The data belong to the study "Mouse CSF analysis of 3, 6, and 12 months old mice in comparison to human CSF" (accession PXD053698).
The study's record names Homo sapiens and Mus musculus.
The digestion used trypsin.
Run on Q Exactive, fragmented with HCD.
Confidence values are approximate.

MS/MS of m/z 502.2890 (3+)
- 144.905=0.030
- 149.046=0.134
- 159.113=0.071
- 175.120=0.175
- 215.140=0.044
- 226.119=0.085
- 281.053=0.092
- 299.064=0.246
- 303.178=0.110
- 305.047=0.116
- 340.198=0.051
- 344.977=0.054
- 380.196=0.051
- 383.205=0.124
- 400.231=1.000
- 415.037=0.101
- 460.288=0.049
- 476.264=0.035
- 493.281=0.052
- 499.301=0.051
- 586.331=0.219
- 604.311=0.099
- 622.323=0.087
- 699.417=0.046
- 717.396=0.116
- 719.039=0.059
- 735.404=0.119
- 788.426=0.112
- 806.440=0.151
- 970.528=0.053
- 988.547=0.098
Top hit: ELLHELALSVPGAR
Match confidence: high
Mods: none
Molecular formula: C67H113N19O20
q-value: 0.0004
Precursor neutral mass: 1503.845 Da
Order not shown by the fragments: E1-H4, G12-A13
Fragment matches: y1+ +R 175.120; y3+ +GA 303.178; y4+ +P 400.231; y5+ +V 499.301; y6+ +S 586.331; y7+ +L 699.417; b4+ 493.281; b5+ +E 622.323; b6+ +L 735.404; b7+ +A 806.440; y4-NH3+ 383.205; b5-H2O+ 604.311; b6-H2O+ 717.396; b7-H2O+ 788.426; b9-H2O+ 988.547; a2+ 215.140; internal PGA 226.119; internal LHE 380.196